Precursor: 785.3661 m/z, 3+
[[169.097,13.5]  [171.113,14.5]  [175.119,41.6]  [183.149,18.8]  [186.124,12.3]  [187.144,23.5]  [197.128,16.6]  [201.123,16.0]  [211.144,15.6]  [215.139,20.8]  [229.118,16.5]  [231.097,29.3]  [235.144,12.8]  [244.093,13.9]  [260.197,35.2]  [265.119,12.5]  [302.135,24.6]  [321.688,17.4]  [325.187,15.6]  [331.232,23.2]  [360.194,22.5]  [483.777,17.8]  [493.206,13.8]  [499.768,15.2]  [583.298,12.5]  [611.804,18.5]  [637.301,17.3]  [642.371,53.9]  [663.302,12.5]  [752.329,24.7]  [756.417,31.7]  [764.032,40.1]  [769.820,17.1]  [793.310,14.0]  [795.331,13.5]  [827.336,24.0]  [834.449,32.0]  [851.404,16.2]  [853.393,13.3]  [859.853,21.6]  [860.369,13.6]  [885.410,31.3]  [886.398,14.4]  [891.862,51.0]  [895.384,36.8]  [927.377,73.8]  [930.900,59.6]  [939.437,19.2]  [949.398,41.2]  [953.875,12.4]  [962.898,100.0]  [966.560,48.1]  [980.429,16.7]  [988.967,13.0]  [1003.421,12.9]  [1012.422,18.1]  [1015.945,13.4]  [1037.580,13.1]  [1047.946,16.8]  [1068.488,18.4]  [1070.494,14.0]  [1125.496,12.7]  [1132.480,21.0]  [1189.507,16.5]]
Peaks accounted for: 260.197 y2 +IK, 331.232 y3 +A, 583.298 y11(2+), 611.804 y12(2+) +G, 1003.421 b7, 1132.480 b8 +E, 1189.507 b9 +G, 769.820 b12(2+) +PHD, 827.336 b13(2+) +D, 891.862 b14(2+) +E, 927.377 b15(2+) +A, 962.898 b16(2+) +A, 1012.422 b17(2+) +V, 1047.946 b18(2+) +A, 939.437 b7-64, 1125.496 b9-64, 953.875 b16-18(2+), 764.032 precursor-64(3+)
Ranking: {"YRMEM[Oxidation]LYEGPHDDEAAVAIK": "70%", "YRM[Oxidation]EMLYEGPHDDEAAVAIK": "30%"}
Positional isomers that this scan does not fully resolve.
Source protein: Elongation factor 2 (eef-2, P29691) | Position in protein: 361-380 | Observed mass: 2353.076 Da

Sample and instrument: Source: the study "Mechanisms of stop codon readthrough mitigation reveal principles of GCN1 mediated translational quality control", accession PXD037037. Organisms in this study: Caenorhabditis elegans and Homo sapiens. Proteolysis: trypsin. Note that the data were acquired on Q Exactive HF with HCD fragmentation.